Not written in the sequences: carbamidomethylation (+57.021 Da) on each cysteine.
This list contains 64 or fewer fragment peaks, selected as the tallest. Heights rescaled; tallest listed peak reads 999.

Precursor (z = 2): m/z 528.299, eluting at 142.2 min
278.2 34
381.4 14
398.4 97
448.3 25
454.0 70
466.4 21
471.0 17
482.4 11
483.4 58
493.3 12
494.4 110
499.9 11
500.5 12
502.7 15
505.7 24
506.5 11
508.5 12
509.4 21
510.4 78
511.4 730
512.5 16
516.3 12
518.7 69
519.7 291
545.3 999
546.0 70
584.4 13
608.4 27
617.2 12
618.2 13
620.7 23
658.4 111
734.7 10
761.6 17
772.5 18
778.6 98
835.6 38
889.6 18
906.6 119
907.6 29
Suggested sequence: LGINLPGLGAM
ID confidence: 0.99
Elemental formula: C47H82N12O13S | Theoretical neutral mass: 1054.5845 Da | Bonds covered: 6 of 10 | Peptide ends: one end was not made by the enzyme | Residues whose order the peaks leave open: L1-N4, G7-L8
Marked peaks:
278.2 34 y3
381.4 14 unassigned
398.4 97 b4
448.3 25 y5
454.0 70 unassigned
466.4 21 unassigned
471.0 17 unassigned
482.4 11 unassigned
483.4 58 a5
493.3 12 unassigned
494.4 110 b5-NH3
499.9 11 unassigned
500.5 12 unassigned
502.7 15 unassigned
505.7 24 unassigned
506.5 11 unassigned
508.5 12 unassigned
509.4 21 unassigned
510.4 78 unassigned
511.4 730 b5
512.5 16 b5 isotope
516.3 12 unassigned
518.7 69 unassigned
519.7 291 prec-H2O++
545.3 999 y6
546.0 70 unassigned
584.4 13 unassigned
608.4 27 b6
617.2 12 unassigned
618.2 13 unassigned
620.7 23 unassigned
658.4 111 y7
734.7 10 unassigned
761.6 17 unassigned
772.5 18 unassigned
778.6 98 b8
835.6 38 b9
889.6 18 unassigned
906.6 119 b10
907.6 29 b10 isotope

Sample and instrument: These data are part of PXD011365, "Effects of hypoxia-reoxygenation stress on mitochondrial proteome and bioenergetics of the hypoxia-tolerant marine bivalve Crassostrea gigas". Source organism: Magallana gigas. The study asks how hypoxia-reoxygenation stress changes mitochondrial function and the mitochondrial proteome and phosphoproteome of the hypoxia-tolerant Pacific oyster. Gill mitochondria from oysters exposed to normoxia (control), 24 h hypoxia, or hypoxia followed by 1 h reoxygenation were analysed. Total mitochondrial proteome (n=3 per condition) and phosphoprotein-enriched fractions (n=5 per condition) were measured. The sample: material: gill mitochondria; extract: phosphoprotein-enriched mitochondrial proteins. The digestion used trypsin. Ion dissociation was performed by CID. Expect fragment mass errors of up to 0.5 m/z.